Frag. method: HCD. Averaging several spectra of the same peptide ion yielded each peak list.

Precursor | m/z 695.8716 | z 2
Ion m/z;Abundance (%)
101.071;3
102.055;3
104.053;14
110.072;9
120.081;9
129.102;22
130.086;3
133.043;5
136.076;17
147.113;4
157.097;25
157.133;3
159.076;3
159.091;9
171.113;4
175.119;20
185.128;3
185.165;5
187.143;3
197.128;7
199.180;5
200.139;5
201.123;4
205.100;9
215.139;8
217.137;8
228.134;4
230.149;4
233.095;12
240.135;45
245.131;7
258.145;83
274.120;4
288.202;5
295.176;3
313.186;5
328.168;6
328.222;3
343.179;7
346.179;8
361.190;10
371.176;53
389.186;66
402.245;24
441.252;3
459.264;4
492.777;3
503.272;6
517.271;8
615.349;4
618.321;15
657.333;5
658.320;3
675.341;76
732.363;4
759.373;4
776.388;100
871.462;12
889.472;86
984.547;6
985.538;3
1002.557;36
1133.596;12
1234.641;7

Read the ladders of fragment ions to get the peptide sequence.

For the precursor at m/z 695.8716 in charge state 2+, the neutral mass is 1389.729 Da.

y fragments, read from the C-terminus, starting with one water and one proton (19.018):
y1 175.119: +156.101 = R
y2 288.202: +113.083 = L/I
y3 402.245: +114.043 = N
y4 517.271: +115.026 = D
y5 618.321: +101.050 = T
y6 675.341: +57.020 = G
y7 776.388: +101.047 = T
y8 889.472: +113.084 = L/I
y9 1002.557: +113.085 = L/I
y10 1133.596: +131.039 = M
y11 1234.641: +101.045 = T
Step from the final y ion to the whole peptide (MH+): 156.09 = possibly R, or G + V (order not shown)

b-ion ladder, read starting at the N-terminus, from a single proton (1.007):
b(n) 157.097: +156.090 = possibly R, or G + V (order not shown)
b(n) 258.145: +101.048 = T
b(n) 389.186: +131.041 = M
b(n) 615.349: +226.163 = maybe L/I + L/I

The steps fix {156.090}TMLLTGTDNLR, where a mass stands for residues that they leave open. Leu and Ile weigh the same, so both are written L.

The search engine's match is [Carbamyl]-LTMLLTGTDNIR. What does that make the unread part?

Gap 156.090 -> [Carbamyl]-L (156.090)
Total: 1389.729 Da calculated, 1389.729 Da from the precursor.

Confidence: 99%
What each peak is:
ion	m/z
y7	776.39
y8	889.47
b2	258.15
y6	675.34
b3	389.19
b3-H2O	371.18
b2-H2O	240.14
y9	1002.56
b1	157.10
y3	402.25
a1	129.10
y1	175.12
y5	618.32
immonium M	104.05
y8-H2O	871.46
y10	1133.60
internal TM	233.10
a3	361.19
internal TM-CO	205.10
internal TML	346.18
y4	517.27
internal LT	215.14
internal ML-CO	217.14
y11	1234.64
internal LT-H2O	197.13
internal ML	245.13
internal TML-H2O	328.17
y9-H2O	984.55
y6-H2O	657.33
y2	288.20
internal NI-CO	200.14
internal TMLL	459.26
a2	230.15
b5	615.35
internal NI	228.13
y9-H2O²⁺	492.78
y6-NH3	658.32
internal LLT	328.22
internal LT-CO	187.14
internal TG	159.08
y9-NH3	985.54